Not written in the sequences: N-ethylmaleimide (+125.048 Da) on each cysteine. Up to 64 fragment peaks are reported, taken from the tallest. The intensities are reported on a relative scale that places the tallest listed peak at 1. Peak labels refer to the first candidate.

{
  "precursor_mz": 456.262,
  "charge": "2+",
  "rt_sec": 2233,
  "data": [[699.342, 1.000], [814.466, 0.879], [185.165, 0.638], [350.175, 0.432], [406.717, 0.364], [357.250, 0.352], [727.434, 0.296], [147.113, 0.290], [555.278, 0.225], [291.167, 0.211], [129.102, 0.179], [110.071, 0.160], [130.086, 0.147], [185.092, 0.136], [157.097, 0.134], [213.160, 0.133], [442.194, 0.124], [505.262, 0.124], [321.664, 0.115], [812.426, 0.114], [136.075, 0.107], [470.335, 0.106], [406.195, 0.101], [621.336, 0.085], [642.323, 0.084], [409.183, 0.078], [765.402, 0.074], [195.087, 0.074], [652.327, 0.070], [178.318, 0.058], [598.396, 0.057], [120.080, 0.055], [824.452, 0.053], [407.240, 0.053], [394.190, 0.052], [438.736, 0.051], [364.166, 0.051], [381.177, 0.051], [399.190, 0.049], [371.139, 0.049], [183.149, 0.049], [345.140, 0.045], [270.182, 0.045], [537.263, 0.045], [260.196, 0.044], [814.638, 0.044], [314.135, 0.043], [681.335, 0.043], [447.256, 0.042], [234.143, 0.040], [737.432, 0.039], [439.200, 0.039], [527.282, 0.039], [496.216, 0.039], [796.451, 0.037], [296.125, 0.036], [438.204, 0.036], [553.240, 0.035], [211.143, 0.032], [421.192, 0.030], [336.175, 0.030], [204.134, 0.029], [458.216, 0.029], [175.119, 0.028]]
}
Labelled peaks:
147.113: y1 +K
260.196: y2 +I
357.250: y3 +P
470.335: y4 +L
598.396: y5 +Q
727.434: y6 +E
814.466: y7 +S
185.092: b2 +PS
314.135: b3 +E
442.194: b4 +Q
555.278: b5 +L
652.327: b6 +P
129.102: y1-18
130.086: y1-17
796.451: y7-18
296.125: b3-18
537.263: b5-18
157.097: a2
527.282: a5
447.256: precursor-18^2
345.140: internal-SEQ
Peptide matches:
* PSEQLPIK	99%
Formula: C41H70N10O13 | Share of listed intensity explained: 40% | Precursor neutral mass: 910.509 Da | Order taken from the database: none

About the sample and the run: The study's record names Yarrowia lipolytica and Rhodotorula toruloides. Recorded for this sample: strain: IFO0880; material: cells; method: label-free data-dependent acquisition, Orbitrap Fusion Lumos. The enzyme used for digestion was trypsin. Fragmented using HCD.